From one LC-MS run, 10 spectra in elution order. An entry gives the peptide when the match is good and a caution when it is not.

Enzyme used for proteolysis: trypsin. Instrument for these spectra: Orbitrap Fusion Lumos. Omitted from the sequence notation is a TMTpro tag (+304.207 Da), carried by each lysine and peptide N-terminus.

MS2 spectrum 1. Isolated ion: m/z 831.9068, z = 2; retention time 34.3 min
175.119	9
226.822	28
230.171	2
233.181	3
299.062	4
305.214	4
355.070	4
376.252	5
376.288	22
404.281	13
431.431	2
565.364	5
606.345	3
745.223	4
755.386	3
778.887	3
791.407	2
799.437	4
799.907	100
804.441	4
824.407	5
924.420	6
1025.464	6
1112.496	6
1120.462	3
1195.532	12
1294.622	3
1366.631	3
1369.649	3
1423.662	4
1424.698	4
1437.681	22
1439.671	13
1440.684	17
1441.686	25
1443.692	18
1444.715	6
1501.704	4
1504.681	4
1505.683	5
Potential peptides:
  VM(+15.99)STGQTYNADR (prob. 90%)
Modified residues: oxidation on M2 | Mass error: -0.8 ppm | Explained intensity: 46% | Order not shown by the fragments: G5-D11
Peak identities:
mz,ion
175.119,y1
924.420,y8
1025.464,y9
1112.496,y10
404.281,b1
1195.532,y11-CH4SO
1424.698,b11-CH4SO
376.288,a1
799.907,prec-CH4SO++
305.214,cleaved tag

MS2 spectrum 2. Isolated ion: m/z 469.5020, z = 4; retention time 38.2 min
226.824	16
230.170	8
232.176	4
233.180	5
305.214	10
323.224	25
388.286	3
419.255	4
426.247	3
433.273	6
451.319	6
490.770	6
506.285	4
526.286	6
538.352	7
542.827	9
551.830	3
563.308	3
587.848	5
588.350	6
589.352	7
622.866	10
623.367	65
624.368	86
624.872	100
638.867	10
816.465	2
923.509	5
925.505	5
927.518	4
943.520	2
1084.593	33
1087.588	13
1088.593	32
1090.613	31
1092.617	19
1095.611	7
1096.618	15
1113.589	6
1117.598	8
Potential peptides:
  GGSGNFAEDREK (prob. 90%)
Modified residues: only the fixed ones | Mass error: +0.5 ppm | Explained intensity: 7% | Order not shown by the fragments: G1-G2, N5-F6, D9-E11
Peak identities:
mz,ion
451.319,y1
426.247,y4++
490.770,y5++
526.286,y6++
419.255,b2
506.285,b3
563.308,b4
305.214,cleaved tag

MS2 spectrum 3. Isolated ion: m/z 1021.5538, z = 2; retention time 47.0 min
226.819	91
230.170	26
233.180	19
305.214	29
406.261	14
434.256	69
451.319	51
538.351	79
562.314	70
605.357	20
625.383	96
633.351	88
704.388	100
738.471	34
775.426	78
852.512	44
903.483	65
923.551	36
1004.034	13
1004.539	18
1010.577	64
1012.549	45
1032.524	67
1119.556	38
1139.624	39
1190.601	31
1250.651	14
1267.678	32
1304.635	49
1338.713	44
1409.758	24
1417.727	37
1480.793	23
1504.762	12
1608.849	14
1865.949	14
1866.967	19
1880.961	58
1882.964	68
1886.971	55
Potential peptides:
  EQAAAQESANLSSK (prob. 99%)
Modified residues: only the fixed ones | Mass error: -0.3 ppm | Explained intensity: 80% | Order not shown by the fragments: none
Peak identities:
mz,ion
451.319,y1
538.351,y2
625.383,y3
738.471,y4
852.512,y5
923.551,y6
1010.577,y7
1139.624,y8
1267.678,y9
1338.713,y10
1409.758,y11
1480.793,y12
1608.849,y13
434.256,b1
562.314,b2
633.351,b3
704.388,b4
775.426,b5
903.483,b6
1032.524,b7
1119.556,b8
1190.601,b9
1304.635,b10
1417.727,b11
1504.762,b12
1250.651,y9-NH3
406.261,a1
605.357,a3
1004.539,a7
1012.549,prec-H2O++
305.214,cleaved tag

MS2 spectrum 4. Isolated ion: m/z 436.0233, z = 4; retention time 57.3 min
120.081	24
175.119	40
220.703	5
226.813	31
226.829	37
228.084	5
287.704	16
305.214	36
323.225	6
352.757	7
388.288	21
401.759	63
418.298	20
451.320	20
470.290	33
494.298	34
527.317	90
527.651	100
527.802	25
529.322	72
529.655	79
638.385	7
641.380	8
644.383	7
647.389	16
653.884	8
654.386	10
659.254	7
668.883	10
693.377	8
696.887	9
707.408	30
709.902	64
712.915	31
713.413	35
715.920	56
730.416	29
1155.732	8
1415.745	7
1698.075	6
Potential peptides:
  LRIDANFKR (prob. 99%)
Modified residues: only the fixed ones | Mass error: -0.8 ppm | Explained intensity: 28% | Order not shown by the fragments: A5-N6, F7-K8
Peak identities:
mz,ion
175.119,y1
470.290,y5++
527.802,y6++
418.298,b1
287.704,b2++
401.759,b4++
494.298,b6++
653.884,y8-NH3++
120.081,imm F
305.214,cleaved tag
654.386,y8-NH3++ M+1

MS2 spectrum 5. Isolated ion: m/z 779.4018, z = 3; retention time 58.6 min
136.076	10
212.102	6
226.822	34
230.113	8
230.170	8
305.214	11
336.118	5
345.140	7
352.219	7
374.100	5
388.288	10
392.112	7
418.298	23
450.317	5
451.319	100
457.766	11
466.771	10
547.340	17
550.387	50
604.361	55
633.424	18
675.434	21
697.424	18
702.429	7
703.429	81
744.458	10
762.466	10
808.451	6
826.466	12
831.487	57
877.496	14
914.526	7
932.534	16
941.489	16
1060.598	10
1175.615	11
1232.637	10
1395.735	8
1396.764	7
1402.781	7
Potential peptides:
  LEGVQTQDGYDEM(+15.99)VK (prob. 99%)
Modified residues: oxidation on M13 | Mass error: -1.2 ppm | Explained intensity: 83% | Order not shown by the fragments: none
Peak identities:
mz,ion
451.319,y1
550.387,y2
697.424,y3
826.466,y4
941.489,y5
418.298,b1
547.340,b2
604.361,b3
703.429,b4
831.487,b5
932.534,b6
1060.598,b7
1175.615,b8
1232.637,b9
633.424,y3-CH4SO
762.466,y4-CH4SO
808.451,y4-H2O
877.496,y5-CH4SO
914.526,b6-H2O
675.434,a4
212.102,int QT-H2O
230.113,int QT
336.118,int DGY
345.140,int TQD
374.100,int DEM(+15.99)-H2O
392.112,int DEM(+15.99)
136.076,imm Y
305.214,cleaved tag

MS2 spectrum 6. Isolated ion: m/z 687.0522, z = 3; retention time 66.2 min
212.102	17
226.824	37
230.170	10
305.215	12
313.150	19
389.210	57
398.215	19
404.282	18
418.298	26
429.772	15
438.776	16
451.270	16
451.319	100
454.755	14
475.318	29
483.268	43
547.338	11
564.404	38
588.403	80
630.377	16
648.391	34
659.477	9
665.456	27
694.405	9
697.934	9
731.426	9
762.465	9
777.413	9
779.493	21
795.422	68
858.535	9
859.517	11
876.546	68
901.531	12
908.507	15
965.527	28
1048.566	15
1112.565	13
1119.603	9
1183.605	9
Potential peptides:
  IETM(+15.99)LGM(+15.99)APNTLK (prob. 99%)
Modified residues: oxidation on M4 and oxidation on M7 | Mass error: -0.1 ppm | Explained intensity: 65% | Order not shown by the fragments: none
Peak identities:
mz,ion
451.319,y1
564.404,y2
665.456,y3
779.493,y4
876.546,y5
438.776,y5++
418.298,b1
547.338,b2
648.391,b3
795.422,b4
908.507,b5
965.527,b6
1112.565,b7
1183.605,b8
762.465,y4-NH3
858.535,y5-H2O
859.517,y5-NH3
429.772,y5-H2O++
630.377,b3-H2O
731.426,b4-CH4SO
777.413,b4-H2O
901.531,b6-CH4SO
1048.566,b7-CH4SO
1119.603,b8-CH4SO
212.102,int PN
313.150,int PNT
305.215,cleaved tag

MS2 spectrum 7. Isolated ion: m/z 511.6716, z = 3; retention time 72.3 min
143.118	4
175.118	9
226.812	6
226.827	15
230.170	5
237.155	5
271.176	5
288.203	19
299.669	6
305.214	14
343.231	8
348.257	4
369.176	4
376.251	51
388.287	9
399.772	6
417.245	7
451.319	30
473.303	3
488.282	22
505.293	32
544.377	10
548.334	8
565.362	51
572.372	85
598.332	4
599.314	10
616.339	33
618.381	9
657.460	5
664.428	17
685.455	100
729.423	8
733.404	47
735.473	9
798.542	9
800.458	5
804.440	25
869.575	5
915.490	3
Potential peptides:
  APVILAVNK (prob. 99%)
Modified residues: only the fixed ones | Mass error: -1.1 ppm | Explained intensity: 57% | Order not shown by the fragments: none
Peak identities:
mz,ion
451.319,y1
565.362,y2
664.428,y3
735.473,y4
376.251,b1
473.303,b2
572.372,b3
685.455,b4
798.542,b5
869.575,b6
548.334,y2-NH3
348.257,a1
544.377,a3
657.460,a4
305.214,cleaved tag
Likely also present: AELDALQAEIR [z=3] - y1 175.118, y2 288.203, y3 417.245, y4 488.282, b2 505.293, y5 616.339, b3 618.381, y6 729.423, b4 733.404, y7 800.458, b5 804.440, y8 915.490

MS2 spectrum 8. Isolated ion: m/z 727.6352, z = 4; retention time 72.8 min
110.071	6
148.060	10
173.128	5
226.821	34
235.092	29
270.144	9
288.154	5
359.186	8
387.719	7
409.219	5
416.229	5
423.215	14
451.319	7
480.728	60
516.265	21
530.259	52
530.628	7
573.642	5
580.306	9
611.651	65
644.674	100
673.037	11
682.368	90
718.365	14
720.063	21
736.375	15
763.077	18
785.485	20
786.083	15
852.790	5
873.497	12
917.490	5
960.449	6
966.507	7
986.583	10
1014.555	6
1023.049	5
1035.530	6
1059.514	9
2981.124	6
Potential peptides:
  SGMHQDVPKEDVIIESVTVSE (prob. 99%)
Modified residues: only the fixed ones | Mass error: -2.6 ppm | Explained intensity: 76% | Order not shown by the fragments: S1-M3, P8-D11, S16-V19
Peak identities:
mz,ion
148.060,y1
235.092,y2
580.306,b3
359.186,b4++
423.215,b5++
960.449,b6
480.728,b6++
1059.514,b7
530.259,b7++
611.651,b11+++
966.507,b12++
644.674,b12+++
1023.049,b13++
682.368,b13+++
720.063,b14+++
763.077,b15+++
516.265,y5-H2O
270.144,int SVT-H2O
288.154,int SVT
873.497,int PKEDV
986.583,int PKEDVI
110.071,imm H
Likely also present: SADASLADMNDPSLITVR [z=3] - b5 736.375, y7 785.485, y9 1014.555, b8 1035.530

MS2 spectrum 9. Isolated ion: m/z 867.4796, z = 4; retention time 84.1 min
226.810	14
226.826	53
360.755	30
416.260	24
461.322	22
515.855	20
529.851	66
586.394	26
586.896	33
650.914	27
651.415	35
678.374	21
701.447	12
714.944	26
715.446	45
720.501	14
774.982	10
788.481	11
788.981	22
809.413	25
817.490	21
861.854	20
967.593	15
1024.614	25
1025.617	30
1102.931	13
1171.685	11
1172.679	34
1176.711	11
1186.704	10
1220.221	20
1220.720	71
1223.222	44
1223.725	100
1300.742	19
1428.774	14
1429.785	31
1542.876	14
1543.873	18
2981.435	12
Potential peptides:
  NSTAMLTTFNEVNMKPIMDLRK (prob. 60%)
  something else (prob. 40%)
Peak identities:
mz,ion
720.501,y3
360.755,y3++
1176.711,y7
678.374,b4
809.413,b5
Likely also present: KLAHIEQFGPILVEGLAR [z=3] - y4 416.260, y9 967.593, y10 1024.614, y11 1171.685, y13 1428.774

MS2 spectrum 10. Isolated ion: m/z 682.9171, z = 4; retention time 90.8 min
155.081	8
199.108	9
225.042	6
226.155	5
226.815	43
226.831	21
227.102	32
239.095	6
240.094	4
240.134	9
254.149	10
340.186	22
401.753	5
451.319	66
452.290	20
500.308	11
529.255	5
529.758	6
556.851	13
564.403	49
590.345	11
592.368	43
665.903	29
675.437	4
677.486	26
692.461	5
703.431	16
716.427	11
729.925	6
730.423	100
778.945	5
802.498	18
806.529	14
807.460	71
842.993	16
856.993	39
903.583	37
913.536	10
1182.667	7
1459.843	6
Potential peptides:
  FDKLAFEPGVIPELLK (prob. 99%)
Modified residues: only the fixed ones | Mass error: -0.1 ppm | Explained intensity: 73% | Order not shown by the fragments: F1-K3
Peak identities:
mz,ion
451.319,y1
564.403,y2
677.486,y3
806.529,y4
903.583,y5
500.308,b3++
556.851,b4++
592.368,b5++
665.903,b6++
1459.843,b7
730.423,b7++
778.945,b8++
807.460,b9++
856.993,b10++
913.536,b11++
155.081,int PG
199.108,int EP-CO
227.102,int EP
254.149,int PGV
340.186,int IPE